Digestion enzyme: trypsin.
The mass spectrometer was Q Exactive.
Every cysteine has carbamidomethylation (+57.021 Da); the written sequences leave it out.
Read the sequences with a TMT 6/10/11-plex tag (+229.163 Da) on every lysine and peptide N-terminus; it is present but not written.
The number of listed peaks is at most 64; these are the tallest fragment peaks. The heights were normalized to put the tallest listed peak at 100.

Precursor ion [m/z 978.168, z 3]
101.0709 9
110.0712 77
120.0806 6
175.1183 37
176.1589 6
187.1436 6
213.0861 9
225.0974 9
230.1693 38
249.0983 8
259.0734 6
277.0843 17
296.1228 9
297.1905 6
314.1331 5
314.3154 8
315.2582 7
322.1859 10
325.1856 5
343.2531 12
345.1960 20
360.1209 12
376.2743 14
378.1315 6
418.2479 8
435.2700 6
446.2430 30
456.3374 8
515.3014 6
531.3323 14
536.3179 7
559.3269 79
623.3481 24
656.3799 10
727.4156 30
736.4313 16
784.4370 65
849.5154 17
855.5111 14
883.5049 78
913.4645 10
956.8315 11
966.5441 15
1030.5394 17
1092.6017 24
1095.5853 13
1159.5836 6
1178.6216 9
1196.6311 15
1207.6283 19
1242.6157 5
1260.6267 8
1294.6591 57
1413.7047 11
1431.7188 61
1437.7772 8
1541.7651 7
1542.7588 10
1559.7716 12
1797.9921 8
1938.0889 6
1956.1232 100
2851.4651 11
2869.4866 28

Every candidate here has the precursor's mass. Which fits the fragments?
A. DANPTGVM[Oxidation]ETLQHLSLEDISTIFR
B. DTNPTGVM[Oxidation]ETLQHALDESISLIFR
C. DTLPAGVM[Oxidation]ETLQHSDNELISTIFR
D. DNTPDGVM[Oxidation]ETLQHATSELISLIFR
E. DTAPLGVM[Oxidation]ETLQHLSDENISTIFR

C - DTLPAGVM[Oxidation]ETLQHSDNELISTIFR. b and y ions matched: 8 for A, 7 for B, 22 for C, 5 for D and 17 for E.

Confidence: firm
Interpreted peaks:
ion	m/z
y1	175.1183
y2	322.1859
y3	435.2700
y4	536.3179
y5	623.3481
y6	736.4313
y7	849.5154
y9	1092.6017
y10	1207.6283
y11	1294.6591
y12	1431.7188
y13	1559.7716
b1	345.1960
b2	446.2430
b3	559.3269
b4	656.3799
b5	727.4156
b6	784.4370
b7	883.5049
b8	1030.5394
b9	1159.5836
b10	1260.6267
y12-H2O	1413.7047
y13-H2O	1541.7651
y13-NH3	1542.7588
b8-CH4SO	966.5441
b9-CH4SO	1095.5853
b10-CH4SO	1196.6311
b10-H2O	1242.6157
b12-CH4SO	1437.7772
a2	418.2479
a3	531.3323
a7	855.5111
p-CH4SO³⁺	956.8315
internal-HS	225.0974
internal-M[Oxidation]E-H2O	259.0734
internal-M[Oxidation]E	277.0843
internal-PAGV	325.1856
internal-M[Oxidation]ET-H2O	360.1209
internal-M[Oxidation]ET	378.1315
Imm-Q	101.0709
Imm-H	110.0712
Imm-F	120.0806
cleaved tag	230.1693